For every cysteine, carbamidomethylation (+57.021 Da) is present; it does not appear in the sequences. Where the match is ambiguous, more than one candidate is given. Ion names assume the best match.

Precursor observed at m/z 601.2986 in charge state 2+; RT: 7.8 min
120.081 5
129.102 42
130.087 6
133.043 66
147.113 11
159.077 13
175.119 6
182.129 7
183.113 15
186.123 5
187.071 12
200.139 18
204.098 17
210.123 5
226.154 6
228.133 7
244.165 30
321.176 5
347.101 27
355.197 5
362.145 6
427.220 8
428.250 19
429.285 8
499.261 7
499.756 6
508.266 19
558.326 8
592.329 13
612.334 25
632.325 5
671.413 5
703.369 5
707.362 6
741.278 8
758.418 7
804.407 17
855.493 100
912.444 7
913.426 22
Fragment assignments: y1-H2O 129.102, y1-NH3 130.087, Imm-C(cam) 133.043, y1 147.113, a2 159.077, int. GK 186.123, b2 187.071, y2-H2O 226.154, y2 244.165, b3 347.101, int. PSLE 427.220, y8++ 428.250, y4 429.285, y9-H2O++ 499.261, y9-NH3++ 499.756, y9++ 508.266, y5 558.326, int. PSLEGK 612.334, y6 671.413, y8 855.493
ID: DACPSLEGKPK [99%]
PTMs: only the fixed ones; Error: +1.5 ppm; Explained intensity: 70%; Bond coverage: 7 of 10; Protein's organism: Stylophora pistillata; Observed mass: 1200.583 Da

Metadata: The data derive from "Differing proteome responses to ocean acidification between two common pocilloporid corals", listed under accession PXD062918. The sample was sourced from Stylophora pistillata. Conditions of this sample: material: whole body tissue; treatment: seawater pCO2 ~940 ppm; time: 62 days; medium: seawater at 28 C; method: Q Exactive HF, label-free. Digestion protease: trypsin. For these spectra the fragmentation method was HCD.